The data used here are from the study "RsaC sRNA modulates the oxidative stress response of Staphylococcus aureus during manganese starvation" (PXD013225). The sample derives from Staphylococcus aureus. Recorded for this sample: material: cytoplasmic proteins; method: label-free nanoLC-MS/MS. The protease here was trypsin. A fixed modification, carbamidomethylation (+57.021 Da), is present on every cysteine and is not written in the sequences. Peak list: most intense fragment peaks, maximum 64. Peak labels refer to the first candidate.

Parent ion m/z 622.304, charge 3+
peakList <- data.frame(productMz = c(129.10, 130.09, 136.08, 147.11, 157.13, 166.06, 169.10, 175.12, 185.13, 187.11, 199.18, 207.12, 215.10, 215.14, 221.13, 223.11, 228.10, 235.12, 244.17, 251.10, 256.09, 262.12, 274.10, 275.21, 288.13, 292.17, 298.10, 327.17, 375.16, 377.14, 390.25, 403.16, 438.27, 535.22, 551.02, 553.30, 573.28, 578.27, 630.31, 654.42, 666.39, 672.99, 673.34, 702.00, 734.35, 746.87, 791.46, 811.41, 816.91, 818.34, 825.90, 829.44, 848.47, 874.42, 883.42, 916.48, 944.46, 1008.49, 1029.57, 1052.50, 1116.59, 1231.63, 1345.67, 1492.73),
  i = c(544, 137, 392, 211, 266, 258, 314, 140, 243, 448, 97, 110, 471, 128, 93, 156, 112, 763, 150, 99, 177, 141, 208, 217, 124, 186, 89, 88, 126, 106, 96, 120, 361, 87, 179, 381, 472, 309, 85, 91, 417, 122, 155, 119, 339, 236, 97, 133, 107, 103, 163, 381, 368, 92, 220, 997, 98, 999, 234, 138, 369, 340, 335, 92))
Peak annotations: 129.10 y1-H2O, 130.09 y1-NH3, 136.08 immonium Y, 147.11 y1, 187.11 a2, 215.10 b2, 223.11 internal-SY-CO, 251.10 internal-SY, 256.09 internal-DGT-H2O, 262.12 internal-FN, 274.10 internal-DGT, 275.21 y2, 292.17 internal-YK, 377.14 internal-FND, 438.27 y3, 553.30 y4, 666.39 y5, 673.34 y11++, 746.87 y12++, 816.91 y14-H2O++, 818.34 b8-H2O, 825.90 y14++, 829.44 y6, 874.42 y15-H2O++, 883.42 y15++, 916.48 y7, 1029.57 y8, 1116.59 y9, 1231.63 y10, 1345.67 y11, 1492.73 y12
Top hit: VDGTFNDSLSYLDYKK (prob. 0.99)
Formula: C84H125N19O29
Bond coverage: 14 of 15
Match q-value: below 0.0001
Neutral mass: 1863.890 Da
Order not shown by the fragments: G3-T4